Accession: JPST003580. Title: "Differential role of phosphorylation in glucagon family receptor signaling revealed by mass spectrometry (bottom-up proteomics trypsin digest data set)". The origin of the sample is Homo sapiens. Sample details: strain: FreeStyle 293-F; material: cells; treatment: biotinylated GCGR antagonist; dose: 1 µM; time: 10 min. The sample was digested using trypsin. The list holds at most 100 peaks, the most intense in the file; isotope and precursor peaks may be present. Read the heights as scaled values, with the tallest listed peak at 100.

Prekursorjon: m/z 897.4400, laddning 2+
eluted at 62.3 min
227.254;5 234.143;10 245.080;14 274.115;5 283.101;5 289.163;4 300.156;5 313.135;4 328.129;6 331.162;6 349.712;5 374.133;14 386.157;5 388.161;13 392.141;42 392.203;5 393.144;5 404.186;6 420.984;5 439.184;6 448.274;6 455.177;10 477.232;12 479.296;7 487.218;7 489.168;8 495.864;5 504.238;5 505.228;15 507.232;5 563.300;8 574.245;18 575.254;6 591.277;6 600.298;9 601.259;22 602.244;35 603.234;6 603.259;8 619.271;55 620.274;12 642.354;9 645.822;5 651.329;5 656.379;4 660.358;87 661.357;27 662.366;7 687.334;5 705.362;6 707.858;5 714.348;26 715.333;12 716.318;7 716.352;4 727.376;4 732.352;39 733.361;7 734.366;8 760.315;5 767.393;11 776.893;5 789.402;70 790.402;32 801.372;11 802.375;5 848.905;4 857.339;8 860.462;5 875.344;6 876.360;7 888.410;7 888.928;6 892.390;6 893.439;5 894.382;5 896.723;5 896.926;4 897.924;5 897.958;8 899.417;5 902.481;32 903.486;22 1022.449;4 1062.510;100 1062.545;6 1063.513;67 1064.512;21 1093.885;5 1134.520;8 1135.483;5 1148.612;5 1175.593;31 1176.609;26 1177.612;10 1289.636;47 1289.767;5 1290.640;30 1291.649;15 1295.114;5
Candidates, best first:
1. EDFLNIC[Carbamidomethyl]IEPDTISK	99%
PTMs: carbamidomethylation on C7
Calculated mass: 1792.8553 Da
Precursor error: +5.6 ppm
Intensity explained: 72%
Bonds covered: 11 of 14
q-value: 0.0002
Species: Homo sapiens
Measured neutral mass: 1792.865 Da
Residues whose order the peaks leave open: E1-D2, T12-I13, S14-K15
Fragment ions:
mz,ion
234.14,y2+
448.27,y4+
563.30,y5+
660.36,y6+
789.40,y7+
902.48,y8+
1062.51,y9+
1175.59,y10+
1289.64,y11+
245.08,b2+
392.14,b3+
505.23,b4+
619.27,b5+
732.35,b6+
892.39,b7+
1134.52,b9+
642.35,y6-H2O+
374.13,b3-H2O+
487.22,b4-H2O+
601.26,b5-H2O+
602.24,b5-NH3+
714.35,b6-H2O+
715.33,b6-NH3+
875.34,b7-NH3+
477.23,a4+
591.28,a5+
888.41,prec-H2O++
888.93,prec-NH3++
388.16,int NIC[Carbamidomethyl]
393.14,b3+ iso1
620.27,b5+ iso1
661.36,y6+ iso1
662.37,y6+ iso2
733.36,b6+ iso1
790.40,y7+ iso1
903.49,y8+ iso1
1063.51,y9+ iso1
1064.51,y9+ iso2
1290.64,y11+ iso1
1291.65,y11+ iso2